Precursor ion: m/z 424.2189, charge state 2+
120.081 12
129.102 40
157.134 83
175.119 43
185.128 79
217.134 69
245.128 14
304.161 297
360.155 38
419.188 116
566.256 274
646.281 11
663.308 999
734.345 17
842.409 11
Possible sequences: {"IAPFDER": "99%"}
Modifications: none; Chemical formula: C38H58N10O12; Calculated mass: 846.4236 Da; Bonds covered: 6 of 6; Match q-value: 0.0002
Peak annotations:
120.081,imm F
157.134,a2
175.119,y1
185.128,b2
217.134,internal PF-CO
245.128,internal PF
304.161,y2
360.155,internal PFD
419.188,y3
566.256,y4
646.281,y5-NH3
663.308,y5
734.345,y6

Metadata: Biological source: Arabidopsis thaliana. The sample was digested using trypsin. Instrument = Q Exactive. Where isotope peaks gave a fragment's charge, it was converted to its singly charged m/z.